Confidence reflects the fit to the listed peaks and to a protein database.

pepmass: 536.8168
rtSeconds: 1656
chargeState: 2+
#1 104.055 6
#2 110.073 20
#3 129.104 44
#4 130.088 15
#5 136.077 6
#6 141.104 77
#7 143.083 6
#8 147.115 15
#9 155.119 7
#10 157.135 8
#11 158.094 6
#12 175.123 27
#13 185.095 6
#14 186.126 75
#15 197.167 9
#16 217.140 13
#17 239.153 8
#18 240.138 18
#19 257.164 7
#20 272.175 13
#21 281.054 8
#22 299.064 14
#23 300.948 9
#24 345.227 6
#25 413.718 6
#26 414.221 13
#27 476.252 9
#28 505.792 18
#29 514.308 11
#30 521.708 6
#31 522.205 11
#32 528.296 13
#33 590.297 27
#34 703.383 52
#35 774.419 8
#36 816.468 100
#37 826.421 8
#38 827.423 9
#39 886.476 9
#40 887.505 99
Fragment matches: 158.094 y1-17 | 175.123 y1 | 186.126 b1 | 239.153 b2-18 | 240.138 b2-17 | 257.164 b2 | 476.252 y4 | 590.297 y5 | 703.383 y6 | 816.468 y7 | 887.505 y8
Top hit: [+57.0215]-KAILNTAER, 0.65 or K[+57.0215]AILNTAER, 0.25
Observed mass: 1071.619 Da

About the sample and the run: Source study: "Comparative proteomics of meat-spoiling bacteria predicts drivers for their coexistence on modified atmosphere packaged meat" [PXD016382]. Sample conditions: material: bacterial cells; medium: meat simulation medium; time: exponential growth phase. Protein cleavage by trypsin. Recorded with HCD fragmentation (instrument: Q Exactive HF-X).